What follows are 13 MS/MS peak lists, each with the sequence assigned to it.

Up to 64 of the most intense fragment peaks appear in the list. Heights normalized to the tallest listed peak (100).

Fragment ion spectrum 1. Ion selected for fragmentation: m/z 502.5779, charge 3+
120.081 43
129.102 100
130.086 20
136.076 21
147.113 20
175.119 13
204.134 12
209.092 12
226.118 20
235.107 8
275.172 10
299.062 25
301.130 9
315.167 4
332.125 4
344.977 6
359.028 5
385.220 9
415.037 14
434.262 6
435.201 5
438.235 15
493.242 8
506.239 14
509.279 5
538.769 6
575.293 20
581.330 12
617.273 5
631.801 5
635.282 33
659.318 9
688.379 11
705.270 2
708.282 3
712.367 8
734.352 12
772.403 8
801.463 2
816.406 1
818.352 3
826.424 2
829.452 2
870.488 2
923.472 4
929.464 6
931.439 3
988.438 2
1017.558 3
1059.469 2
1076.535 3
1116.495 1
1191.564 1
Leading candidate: M(+15.99)ELSFGIHHYAGK [probable]; alternatively M(+15.99)ELSFGHIHYAGK [unlikely]
Two adjacent residues could be the other way round.
Share of listed intensity explained: 46%
Source protein: Myosin-IIIa (MYO3A, Q8NEV4)
Location: 823-835
Fragment matches under the best match:
120.081 43 imm(F)
129.102 100 y1-H2O
130.086 20 y1-NH3
136.076 21 imm(Y)
147.113 20 y1
175.119 13 ?
204.134 12 y2
209.092 12 ?
226.118 20 ?
235.107 8 ?
275.172 10 y3
299.062 25 ?
301.130 9 ?
315.167 4 ?
332.125 4 ?
344.977 6 ?
359.028 5 ?
385.220 9 ?
415.037 14 ?
434.262 6 ?
435.201 5 ?
438.235 15 y4
493.242 8 ?
506.239 14 ?
509.279 5 ?
538.769 6 ?
575.293 20 y5
581.330 12 ?
617.273 5 ?
631.801 5 ?
635.282 33 ?
659.318 9 ?
688.379 11 ?
705.270 2 ?
708.282 3 ?
712.367 8 ?
734.352 12 ?
772.403 8 ?
801.463 2 ?
816.406 1 ?
818.352 3 ?
826.424 2 ?
829.452 2 ?
870.488 2 ?
923.472 4 ?
929.464 6 ?
931.439 3 b8
988.438 2 ?
1017.558 3 ?
1059.469 2 ?
1076.535 3 ?
1116.495 1 ?
1191.564 1 ?

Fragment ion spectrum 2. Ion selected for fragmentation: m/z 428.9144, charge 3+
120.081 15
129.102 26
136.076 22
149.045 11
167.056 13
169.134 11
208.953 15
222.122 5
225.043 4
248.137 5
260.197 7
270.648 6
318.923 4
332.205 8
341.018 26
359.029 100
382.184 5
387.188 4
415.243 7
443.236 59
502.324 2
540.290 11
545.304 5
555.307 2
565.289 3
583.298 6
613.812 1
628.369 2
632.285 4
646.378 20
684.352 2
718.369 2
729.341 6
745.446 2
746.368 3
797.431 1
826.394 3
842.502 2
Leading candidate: RGTQPVGSLELK [probable]
Share of listed intensity explained: 36%
Source protein: Transcription termination factor 2 (TTF2, Q9UNY4)
Location: 498-509
Fragment matches:
120.081 15 ?
129.102 26 y1-H2O
136.076 22 ?
149.045 11 ?
167.056 13 ?
169.134 11 ?
208.953 15 ?
222.122 5 b4(2+)
225.043 4 ?
248.137 5 ?
260.197 7 y2
270.648 6 b5(2+)
318.923 4 ?
332.205 8 ?
341.018 26 ?
359.029 100 ?
382.184 5 ?
387.188 4 GSLE internal
415.243 7 a4
443.236 59 b4
502.324 2 y4
540.290 11 b5
545.304 5 ?
555.307 2 ?
565.289 3 ?
583.298 6 ?
613.812 1 ?
628.369 2 y6-H2O
632.285 4 ?
646.378 20 y6
684.352 2 ?
718.369 2 ?
729.341 6 ?
745.446 2 y7
746.368 3 ?
797.431 1 ?
826.394 3 ?
842.502 2 y8

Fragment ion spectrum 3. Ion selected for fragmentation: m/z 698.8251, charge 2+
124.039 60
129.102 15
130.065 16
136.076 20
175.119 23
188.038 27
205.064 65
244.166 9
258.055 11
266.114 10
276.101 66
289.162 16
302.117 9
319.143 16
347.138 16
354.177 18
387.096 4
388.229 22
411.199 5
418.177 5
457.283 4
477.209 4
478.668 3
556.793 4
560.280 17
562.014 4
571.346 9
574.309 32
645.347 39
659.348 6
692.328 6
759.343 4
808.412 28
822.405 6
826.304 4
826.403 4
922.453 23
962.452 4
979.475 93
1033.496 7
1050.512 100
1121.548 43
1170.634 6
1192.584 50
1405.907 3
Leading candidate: GM(+15.99)AAAGNYAWVNR [confident]
Share of listed intensity explained: 74%
Source protein: RNA-splicing ligase RtcB homolog (RTCB, Q9Y3I0)
Location: 309-321
Fragment matches:
124.039 60 ?
129.102 15 ?
130.065 16 ?
136.076 20 imm(Y)
175.119 23 y1
188.038 27 ?
205.064 65 b2
244.166 9 ?
258.055 11 ?
266.114 10 ?
276.101 66 b3
289.162 16 y2
302.117 9 ?
319.143 16 a4
347.138 16 b4
354.177 18 b5-CH4SO
387.096 4 ?
388.229 22 y3
411.199 5 b6-CH4SO
418.177 5 b5
457.283 4 ?
477.209 4 ?
478.668 3 ?
556.793 4 ?
560.280 17 ?
562.014 4 ?
571.346 9 ?
574.309 32 y4
645.347 39 y5
659.348 6 ?
692.328 6 ?
759.343 4 b9-CH4SO
808.412 28 y6
822.405 6 ?
826.304 4 ?
826.403 4 ?
922.453 23 y7
962.452 4 y8-NH3
979.475 93 y8
1033.496 7 ?
1050.512 100 y9
1121.548 43 y10
1170.634 6 ?
1192.584 50 y11
1405.907 3 ?

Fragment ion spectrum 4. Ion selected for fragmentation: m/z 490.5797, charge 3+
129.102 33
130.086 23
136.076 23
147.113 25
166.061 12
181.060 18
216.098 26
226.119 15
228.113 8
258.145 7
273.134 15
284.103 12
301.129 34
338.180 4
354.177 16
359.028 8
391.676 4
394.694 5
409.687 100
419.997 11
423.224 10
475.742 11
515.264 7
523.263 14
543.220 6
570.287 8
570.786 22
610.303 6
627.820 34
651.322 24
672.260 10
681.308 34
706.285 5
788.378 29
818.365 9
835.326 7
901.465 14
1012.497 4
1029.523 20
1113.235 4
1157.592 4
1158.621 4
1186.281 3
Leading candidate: SQPQQLHQGQYR [confident]
Share of listed intensity explained: 36%
Source protein: Tudor domain-containing protein 3 (TDRD3, Q9H7E2)
Location: 291-302
Fragment matches:
129.102 33 ?
130.086 23 ?
136.076 23 imm(Y)
147.113 25 ?
166.061 12 ?
181.060 18 ?
216.098 26 b2
226.119 15 ?
228.113 8 ?
258.145 7 ?
273.134 15 ?
284.103 12 ?
301.129 34 ?
338.180 4 y2
354.177 16 QPQ internal
359.028 8 ?
391.676 4 ?
394.694 5 y6(2+)
409.687 100 ?
419.997 11 ?
423.224 10 ?
475.742 11 ?
515.264 7 y8(2+)
523.263 14 y4
543.220 6 ?
570.287 8 ?
570.786 22 y9-NH3(2+)
610.303 6 ?
627.820 34 y10(2+)
651.322 24 y5
672.260 10 ?
681.308 34 ?
706.285 5 ?
788.378 29 y6
818.365 9 ?
835.326 7 ?
901.465 14 y7
1012.497 4 y8-NH3
1029.523 20 y8
1113.235 4 ?
1157.592 4 y9
1158.621 4 ?
1186.281 3 ?

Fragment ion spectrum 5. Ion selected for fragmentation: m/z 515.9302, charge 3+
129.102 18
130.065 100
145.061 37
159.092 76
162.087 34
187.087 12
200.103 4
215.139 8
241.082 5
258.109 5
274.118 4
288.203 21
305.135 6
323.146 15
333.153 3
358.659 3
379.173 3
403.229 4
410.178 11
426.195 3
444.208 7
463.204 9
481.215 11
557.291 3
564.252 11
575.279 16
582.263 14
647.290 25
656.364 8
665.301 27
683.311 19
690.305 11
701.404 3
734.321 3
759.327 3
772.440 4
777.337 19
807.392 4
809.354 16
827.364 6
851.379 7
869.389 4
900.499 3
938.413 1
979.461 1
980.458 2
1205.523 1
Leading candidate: VIKDEALSDGDDLR [probable]
Share of listed intensity explained: 14%
Source protein: DNA repair protein complementing XP-C cells (XPC, Q01831)
Location: 87-100
Fragment matches:
129.102 18 ?
130.065 100 ?
145.061 37 ?
159.092 76 ?
162.087 34 ?
187.087 12 ?
200.103 4 ?
215.139 8 ?
241.082 5 ?
258.109 5 ?
274.118 4 ?
288.203 21 y2
305.135 6 ?
323.146 15 ?
333.153 3 ?
358.659 3 ?
379.173 3 ?
403.229 4 y3
410.178 11 ?
426.195 3 ?
444.208 7 ?
463.204 9 ?
481.215 11 ?
557.291 3 ?
564.252 11 ?
575.279 16 y5
582.263 14 ?
647.290 25 ?
656.364 8 b6
665.301 27 ?
683.311 19 ?
690.305 11 y6
701.404 3 ?
734.321 3 ?
759.327 3 y7-H2O
772.440 4 ?
777.337 19 y7
807.392 4 ?
809.354 16 ?
827.364 6 ?
851.379 7 ?
869.389 4 ?
900.499 3 ?
938.413 1 ?
979.461 1 ?
980.458 2 ?
1205.523 1 y11

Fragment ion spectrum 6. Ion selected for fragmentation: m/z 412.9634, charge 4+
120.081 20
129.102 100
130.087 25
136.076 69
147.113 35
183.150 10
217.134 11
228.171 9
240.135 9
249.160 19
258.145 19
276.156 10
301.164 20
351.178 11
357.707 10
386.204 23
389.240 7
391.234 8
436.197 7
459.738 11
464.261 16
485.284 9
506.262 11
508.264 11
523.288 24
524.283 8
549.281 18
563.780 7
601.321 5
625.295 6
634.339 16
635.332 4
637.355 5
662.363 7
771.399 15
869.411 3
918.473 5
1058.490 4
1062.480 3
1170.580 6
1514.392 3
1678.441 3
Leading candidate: KVYDQPFHSSALEK [confident]
Share of listed intensity explained: 64%
Source protein: CST complex subunit STN1 (STN1, Q9H668)
Location: 176-189
Fragment matches:
120.081 20 imm(F)
129.102 100 y1-H2O
130.087 25 y1-NH3
136.076 69 imm(Y)
147.113 35 y1
183.150 10 ?
217.134 11 ?
228.171 9 b2
240.135 9 ?
249.160 19 ?
258.145 19 y2-H2O
276.156 10 y2
301.164 20 ?
351.178 11 ?
357.707 10 ?
386.204 23 y7(2+)
389.240 7 y3
391.234 8 b3
436.197 7 ?
459.738 11 y8(2+)
464.261 16 ?
485.284 9 ?
506.262 11 b4
508.264 11 y9(2+)
523.288 24 ?
524.283 8 ?
549.281 18 ?
563.780 7 y10-NH3(2+)
601.321 5 ?
625.295 6 ?
634.339 16 y6
635.332 4 ?
637.355 5 ?
662.363 7 ?
771.399 15 y7
869.411 3 ?
918.473 5 y8
1058.490 4 ?
1062.480 3 ?
1170.580 6 ?
1514.392 3 ?
1678.441 3 ?

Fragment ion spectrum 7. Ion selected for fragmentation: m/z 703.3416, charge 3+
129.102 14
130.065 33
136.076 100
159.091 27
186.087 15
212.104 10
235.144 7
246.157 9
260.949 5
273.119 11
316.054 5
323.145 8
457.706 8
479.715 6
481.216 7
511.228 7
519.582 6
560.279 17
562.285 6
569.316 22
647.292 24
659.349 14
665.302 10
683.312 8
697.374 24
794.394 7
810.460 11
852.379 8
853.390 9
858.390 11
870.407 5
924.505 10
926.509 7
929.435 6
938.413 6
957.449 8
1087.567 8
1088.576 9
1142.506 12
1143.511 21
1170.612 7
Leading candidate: RM(+15.99)TQNPNYYNLQGISHR [probable]
Share of listed intensity explained: 44%
Source protein: U5 small nuclear ribonucleoprotein 200 kDa helicase (SNRNP200, O75643)
Location: 1763-1779
Fragment matches:
129.102 14 ?
130.065 33 ?
136.076 100 imm(Y)
159.091 27 ?
186.087 15 ?
212.104 10 ?
235.144 7 ?
246.157 9 ?
260.949 5 ?
273.119 11 ?
316.054 5 ?
323.145 8 ?
457.706 8 ?
479.715 6 ?
481.216 7 ?
511.228 7 b8(2+)
519.582 6 ?
560.279 17 ?
562.285 6 ?
569.316 22 y5
647.292 24 b5
659.349 14 ?
665.302 10 ?
683.312 8 ?
697.374 24 y6
794.394 7 b7-CH4SO
810.460 11 y7
852.379 8 ?
853.390 9 ?
858.390 11 b7
870.407 5 ?
924.505 10 y8
926.509 7 ?
929.435 6 ?
938.413 6 ?
957.449 8 b8-CH4SO
1087.567 8 y9
1088.576 9 y9 isotope
1142.506 12 ?
1143.511 21 ?
1170.612 7 ?

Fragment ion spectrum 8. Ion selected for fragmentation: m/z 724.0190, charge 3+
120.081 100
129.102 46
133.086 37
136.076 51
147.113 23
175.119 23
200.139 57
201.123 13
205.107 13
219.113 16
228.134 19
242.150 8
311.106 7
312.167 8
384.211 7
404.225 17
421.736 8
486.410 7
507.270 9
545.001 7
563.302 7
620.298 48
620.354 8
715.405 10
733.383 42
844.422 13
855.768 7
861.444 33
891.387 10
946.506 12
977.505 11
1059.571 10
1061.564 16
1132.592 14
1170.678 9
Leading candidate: NISENADFFASLQLSESAAR [probable]
Share of listed intensity explained: 59%
Source protein: WD repeat-containing protein 76 (WDR76, Q9H967)
Location: 169-188
Fragment matches:
120.081 100 imm(F)
129.102 46 ?
133.086 37 ?
136.076 51 ?
147.113 23 ?
175.119 23 y1
200.139 57 a2
201.123 13 IS internal
205.107 13 ?
219.113 16 FA internal
228.134 19 b2
242.150 8 LQ internal
311.106 7 ?
312.167 8 ?
384.211 7 ?
404.225 17 y4
421.736 8 ?
486.410 7 ?
507.270 9 ?
545.001 7 ?
563.302 7 ?
620.298 48 y6
620.354 8 ?
715.405 10 ?
733.383 42 y7
844.422 13 y8-NH3
855.768 7 ?
861.444 33 y8
891.387 10 b8
946.506 12 ?
977.505 11 ?
1059.571 10 ?
1061.564 16 y10
1132.592 14 y11
1170.678 9 ?

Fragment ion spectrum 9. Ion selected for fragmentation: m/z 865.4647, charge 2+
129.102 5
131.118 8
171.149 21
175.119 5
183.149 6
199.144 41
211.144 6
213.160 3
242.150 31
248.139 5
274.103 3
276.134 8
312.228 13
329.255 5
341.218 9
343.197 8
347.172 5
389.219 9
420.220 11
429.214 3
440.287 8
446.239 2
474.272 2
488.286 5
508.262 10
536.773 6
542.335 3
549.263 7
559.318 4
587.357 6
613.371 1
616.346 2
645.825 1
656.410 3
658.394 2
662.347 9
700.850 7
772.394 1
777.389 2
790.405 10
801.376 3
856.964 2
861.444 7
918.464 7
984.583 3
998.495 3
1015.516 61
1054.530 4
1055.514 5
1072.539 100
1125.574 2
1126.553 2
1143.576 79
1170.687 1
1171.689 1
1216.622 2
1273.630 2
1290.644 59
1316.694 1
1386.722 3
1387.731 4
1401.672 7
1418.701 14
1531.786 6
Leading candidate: VVLQFAGPGAQLESSAR [confident]
Share of listed intensity explained: 87%
Source protein: CST complex subunit CTC1 (CTC1, Q2NKJ3)
Location: 1117-1133
Fragment matches:
129.102 5 ?
131.118 8 ?
171.149 21 a2
175.119 5 y1
183.149 6 ?
199.144 41 b2
211.144 6 ?
213.160 3 VL internal
242.150 31 LQ internal
248.139 5 QF-CO internal
274.103 3 ?
276.134 8 QF internal
312.228 13 b3
329.255 5 ?
341.218 9 VLQ internal
343.197 8 ?
347.172 5 QFA internal
389.219 9 LQF internal
420.220 11 y4
429.214 3 ?
440.287 8 b4
446.239 2 ?
474.272 2 ?
488.286 5 VLQF internal
508.262 10 y10(2+)
536.773 6 y11(2+)
542.335 3 ?
549.263 7 y5
559.318 4 ?
587.357 6 b5
613.371 1 ?
616.346 2 ?
645.825 1 y13(2+)
656.410 3 ?
658.394 2 b6
662.347 9 y6
700.850 7 y14-H2O(2+)
772.394 1 y7-H2O
777.389 2 ?
790.405 10 y7
801.376 3 ?
856.964 2 ?
861.444 7 y8
918.464 7 y9
984.583 3 ?
998.495 3 y10-NH3
1015.516 61 y10
1054.530 4 y11-H2O
1055.514 5 y11-NH3
1072.539 100 y11
1125.574 2 y12-H2O
1126.553 2 y12-NH3
1143.576 79 y12
1170.687 1 ?
1171.689 1 ?
1216.622 2 ?
1273.630 2 ?
1290.644 59 y13
1316.694 1 ?
1386.722 3 ?
1387.731 4 ?
1401.672 7 y14-NH3
1418.701 14 y14
1531.786 6 y15

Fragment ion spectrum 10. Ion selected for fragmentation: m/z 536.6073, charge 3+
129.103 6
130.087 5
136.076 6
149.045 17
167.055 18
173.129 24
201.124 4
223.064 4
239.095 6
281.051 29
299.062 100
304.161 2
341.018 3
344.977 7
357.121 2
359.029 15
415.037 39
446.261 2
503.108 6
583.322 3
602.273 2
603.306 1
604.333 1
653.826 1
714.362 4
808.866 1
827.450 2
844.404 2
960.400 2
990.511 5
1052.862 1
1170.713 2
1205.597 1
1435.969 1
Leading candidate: SLTTSQYLMHEVAK [confident]
Share of listed intensity explained: 20%
Source protein: Constitutive coactivator of PPAR-gamma-like protein 1 (FAM120A, Q9NZB2)
Location: 211-224
Fragment matches:
129.103 6 y1-H2O
130.087 5 y1-NH3
136.076 6 imm(Y)
149.045 17 ?
167.055 18 ?
173.129 24 a2
201.124 4 b2
223.064 4 ?
239.095 6 ?
281.051 29 ?
299.062 100 ?
304.161 2 ?
341.018 3 ?
344.977 7 ?
357.121 2 ?
359.029 15 ?
415.037 39 ?
446.261 2 y4
503.108 6 ?
583.322 3 y5
602.273 2 ?
603.306 1 y10(2+)
604.333 1 ?
653.826 1 y11(2+)
714.362 4 y6
808.866 1 ?
827.450 2 y7
844.404 2 ?
960.400 2 ?
990.511 5 y8
1052.862 1 ?
1170.713 2 ?
1205.597 1 y10
1435.969 1 ?

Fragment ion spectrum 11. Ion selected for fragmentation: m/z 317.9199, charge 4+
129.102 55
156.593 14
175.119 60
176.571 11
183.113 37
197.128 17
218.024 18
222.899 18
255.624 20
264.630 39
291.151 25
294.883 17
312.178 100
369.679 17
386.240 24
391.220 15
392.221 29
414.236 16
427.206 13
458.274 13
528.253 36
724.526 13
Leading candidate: VKEGVEVTDHR [confident]
Share of listed intensity explained: 56%
Source protein: Acetyl-CoA carboxylase 2 (ACACB, O00763)
Location: 1529-1539
Fragment matches:
129.102 55 ?
156.593 14 y2(2+)
175.119 60 y1
176.571 11 ?
183.113 37 ?
197.128 17 ?
218.024 18 ?
222.899 18 ?
255.624 20 y4-H2O(2+)
264.630 39 y4(2+)
291.151 25 ?
294.883 17 ?
312.178 100 y2
369.679 17 y6-H2O(2+)
386.240 24 a4
391.220 15 ?
392.221 29 ?
414.236 16 b4
427.206 13 y3
458.274 13 ?
528.253 36 y4
724.526 13 ?

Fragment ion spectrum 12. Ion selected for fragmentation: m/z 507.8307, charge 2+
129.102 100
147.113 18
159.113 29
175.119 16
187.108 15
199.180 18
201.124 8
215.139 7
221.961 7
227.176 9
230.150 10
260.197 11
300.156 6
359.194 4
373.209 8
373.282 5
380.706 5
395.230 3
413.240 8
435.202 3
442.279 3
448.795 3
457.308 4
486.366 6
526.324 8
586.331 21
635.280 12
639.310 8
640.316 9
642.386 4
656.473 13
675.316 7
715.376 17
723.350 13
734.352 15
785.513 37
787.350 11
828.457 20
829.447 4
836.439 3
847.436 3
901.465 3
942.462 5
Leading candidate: TKEAVLLLK [confident]
Share of listed intensity explained: 44%
Source protein: Large ribosomal subunit protein uL4 (RPL4, P36578)
Location: 164-172
Fragment matches:
129.102 100 y1-H2O
147.113 18 y1
159.113 29 ?
175.119 16 ?
187.108 15 ?
199.180 18 ?
201.124 8 ?
215.139 7 ?
221.961 7 ?
227.176 9 ?
230.150 10 b2
260.197 11 y2
300.156 6 EAV internal
359.194 4 b3
373.209 8 ?
373.282 5 y3
380.706 5 ?
395.230 3 ?
413.240 8 EAVL internal
435.202 3 ?
442.279 3 ?
448.795 3 y8-NH3(2+)
457.308 4 y8(2+)
486.366 6 y4
526.324 8 ?
586.331 21 ?
635.280 12 ?
639.310 8 ?
640.316 9 ?
642.386 4 b6
656.473 13 y6
675.316 7 ?
715.376 17 ?
723.350 13 ?
734.352 15 ?
785.513 37 y7
787.350 11 ?
828.457 20 ?
829.447 4 ?
836.439 3 ?
847.436 3 ?
901.465 3 ?
942.462 5 ?

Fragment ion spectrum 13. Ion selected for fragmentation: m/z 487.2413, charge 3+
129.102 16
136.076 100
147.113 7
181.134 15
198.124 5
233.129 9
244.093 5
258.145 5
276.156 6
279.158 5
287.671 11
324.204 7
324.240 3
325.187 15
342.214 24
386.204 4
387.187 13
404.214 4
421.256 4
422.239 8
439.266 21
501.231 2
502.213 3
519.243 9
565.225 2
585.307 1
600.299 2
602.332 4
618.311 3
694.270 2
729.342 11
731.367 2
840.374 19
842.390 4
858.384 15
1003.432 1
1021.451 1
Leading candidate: KEQQQSEANELR [probable]
Share of listed intensity explained: 17%
Source protein: G kinase-anchoring protein 1 (GKAP1, Q5VSY0)
Location: 63-74
Fragment matches:
129.102 16 ?
136.076 100 ?
147.113 7 ?
181.134 15 ?
198.124 5 ?
233.129 9 ?
244.093 5 ?
258.145 5 b2
276.156 6 ?
279.158 5 ?
287.671 11 ?
324.204 7 ?
324.240 3 ?
325.187 15 ?
342.214 24 ?
386.204 4 b3
387.187 13 ?
404.214 4 ?
421.256 4 ?
422.239 8 ?
439.266 21 ?
501.231 2 ?
502.213 3 ?
519.243 9 ?
565.225 2 ?
585.307 1 y5-NH3
600.299 2 ?
602.332 4 y5
618.311 3 ?
694.270 2 ?
729.342 11 b6
731.367 2 y6
840.374 19 b7-H2O
842.390 4 ?
858.384 15 b7
1003.432 1 ?
1021.451 1 ?

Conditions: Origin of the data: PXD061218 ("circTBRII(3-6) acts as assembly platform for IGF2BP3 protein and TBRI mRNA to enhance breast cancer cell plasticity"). The material is from Homo sapiens. Conditions of this sample: strain: MDA-MB-231; material: cell lysate; extract: RNA pull-down with biotinylated antisense probe, on-bead tryptic digest. The protease here was trypsin. Data were collected with HCD fragmentation on Orbitrap Exploris 480.